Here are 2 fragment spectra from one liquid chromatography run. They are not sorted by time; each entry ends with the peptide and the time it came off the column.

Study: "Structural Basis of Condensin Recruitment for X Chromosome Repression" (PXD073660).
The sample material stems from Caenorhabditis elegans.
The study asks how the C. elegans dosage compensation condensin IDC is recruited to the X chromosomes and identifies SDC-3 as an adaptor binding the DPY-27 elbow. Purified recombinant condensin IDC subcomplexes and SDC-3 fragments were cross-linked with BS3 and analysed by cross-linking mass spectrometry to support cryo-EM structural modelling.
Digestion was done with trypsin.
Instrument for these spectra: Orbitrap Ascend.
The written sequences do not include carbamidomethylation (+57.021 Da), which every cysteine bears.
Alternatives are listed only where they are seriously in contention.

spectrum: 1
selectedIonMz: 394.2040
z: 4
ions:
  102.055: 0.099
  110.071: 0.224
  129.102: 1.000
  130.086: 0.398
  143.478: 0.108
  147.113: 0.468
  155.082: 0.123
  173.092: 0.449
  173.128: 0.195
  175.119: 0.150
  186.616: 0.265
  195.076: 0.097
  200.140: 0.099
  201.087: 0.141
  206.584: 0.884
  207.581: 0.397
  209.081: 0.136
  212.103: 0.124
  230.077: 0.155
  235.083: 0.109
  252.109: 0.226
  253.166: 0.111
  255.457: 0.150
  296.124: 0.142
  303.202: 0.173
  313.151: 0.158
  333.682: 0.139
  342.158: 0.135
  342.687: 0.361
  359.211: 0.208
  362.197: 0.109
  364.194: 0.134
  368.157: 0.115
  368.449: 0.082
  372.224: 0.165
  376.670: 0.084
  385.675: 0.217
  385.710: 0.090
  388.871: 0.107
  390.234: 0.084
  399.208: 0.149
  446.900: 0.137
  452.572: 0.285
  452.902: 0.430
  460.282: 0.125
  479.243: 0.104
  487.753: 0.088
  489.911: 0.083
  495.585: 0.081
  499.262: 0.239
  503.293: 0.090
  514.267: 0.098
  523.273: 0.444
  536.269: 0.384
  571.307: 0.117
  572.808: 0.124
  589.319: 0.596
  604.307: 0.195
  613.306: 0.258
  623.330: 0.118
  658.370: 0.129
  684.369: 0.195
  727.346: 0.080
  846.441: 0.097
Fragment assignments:
102.055: imm E
129.102: y1-H2O
130.086: y1-NH3
147.113: y1
173.092: a2
201.087: b2
479.243: y8-NH3++
487.753: y8++
514.267: y9-H2O++
523.273: y9++
572.808: y10++
604.307: y5
623.330: y11++
846.441: y7
Best match: AEQTVAQNKN[+0.9840]RGEK (90%)
tR = 10.2 min

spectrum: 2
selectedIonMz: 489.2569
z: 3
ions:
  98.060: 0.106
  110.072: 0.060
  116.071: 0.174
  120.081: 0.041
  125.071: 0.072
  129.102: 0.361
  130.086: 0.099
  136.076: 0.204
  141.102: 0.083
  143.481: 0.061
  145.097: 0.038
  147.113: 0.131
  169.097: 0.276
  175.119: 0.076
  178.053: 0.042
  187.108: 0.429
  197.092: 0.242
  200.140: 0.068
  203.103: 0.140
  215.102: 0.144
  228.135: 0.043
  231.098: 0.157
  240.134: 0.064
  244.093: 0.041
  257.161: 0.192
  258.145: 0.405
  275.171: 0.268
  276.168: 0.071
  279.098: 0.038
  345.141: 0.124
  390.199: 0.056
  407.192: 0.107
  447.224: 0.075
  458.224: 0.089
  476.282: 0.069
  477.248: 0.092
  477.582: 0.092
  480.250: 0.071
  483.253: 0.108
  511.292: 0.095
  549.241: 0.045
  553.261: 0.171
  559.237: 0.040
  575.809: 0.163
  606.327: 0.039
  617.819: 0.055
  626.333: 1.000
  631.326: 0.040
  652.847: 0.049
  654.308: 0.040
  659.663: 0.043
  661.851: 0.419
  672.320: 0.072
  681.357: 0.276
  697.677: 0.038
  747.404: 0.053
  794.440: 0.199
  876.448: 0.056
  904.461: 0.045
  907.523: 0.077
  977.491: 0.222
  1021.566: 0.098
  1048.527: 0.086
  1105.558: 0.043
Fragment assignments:
116.071: a1
129.102: y1-H2O
130.086: y1-NH3
136.076: imm Y
147.113: y1
187.108: a2
197.092: b2-H2O
200.140: int. NL-CO
203.103: int. TE-CO
215.102: b2
228.135: int. NL
231.098: int. TE
244.093: int. EN
257.161: y2-H2O
258.145: y2-NH3
275.171: y2
279.098: int. YD
345.141: int. TEN
390.199: y3
407.192: int. KYD
458.224: int. TENL
483.253: p-H2O+++
511.292: y8++
553.261: y4
559.237: b5
575.809: y9++
617.819: y10-NH3++
626.333: y10++
652.847: y11-H2O++
654.308: b6-H2O
661.851: y11++
672.320: b6
681.357: y5
794.440: y6
907.523: y7
1021.566: y8
Best match: [+42.0106]-TATENLIKYDQK (85%)
tR = 34.7 min